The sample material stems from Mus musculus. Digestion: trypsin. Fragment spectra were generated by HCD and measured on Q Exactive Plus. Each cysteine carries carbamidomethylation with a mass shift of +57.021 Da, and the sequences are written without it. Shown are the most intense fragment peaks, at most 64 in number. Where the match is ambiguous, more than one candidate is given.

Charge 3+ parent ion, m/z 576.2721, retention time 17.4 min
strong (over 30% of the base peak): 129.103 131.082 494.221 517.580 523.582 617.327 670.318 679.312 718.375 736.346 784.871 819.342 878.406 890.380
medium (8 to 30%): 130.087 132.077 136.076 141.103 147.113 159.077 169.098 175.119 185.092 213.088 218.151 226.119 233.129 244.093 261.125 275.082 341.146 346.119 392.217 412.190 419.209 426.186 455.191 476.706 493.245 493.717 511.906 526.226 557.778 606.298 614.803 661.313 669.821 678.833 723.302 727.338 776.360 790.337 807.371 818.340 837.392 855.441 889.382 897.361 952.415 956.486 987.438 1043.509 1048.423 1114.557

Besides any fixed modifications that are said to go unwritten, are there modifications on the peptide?
No modification to report.

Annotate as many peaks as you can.
617.327 [y6]; 523.582 [y15^3]; 736.346 [y14^2]; 129.103 [y1-H2O]; 784.871 [y15^2]; 718.375 [y7]; 131.082 [a2]; 670.318 [y13-NH3^2]; 147.113 [y1]; 159.077 [b2]; 678.833 [y13^2]; 1043.509 [y10]; 727.338 [y14-H2O^2]; 614.803 [y12^2]; 669.821 [y13-H2O^2]; 130.087 [y1-NH3]; 218.151 [y2]; 341.146 [internal-PDQ]; 419.209 [y8-H2O^2]; 855.441 [y8]; 392.217 [y4]; 1114.557 [y11]; 606.298 [y12-NH3^2]; 776.360 [y15-NH3^2]; 526.226 [internal-PDQNA]; 557.778 [y11^2]; 455.191 [internal-PDQN]; 956.486 [y9]

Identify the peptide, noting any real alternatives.
#1 ASPDQNASTHTPQSSAK 99%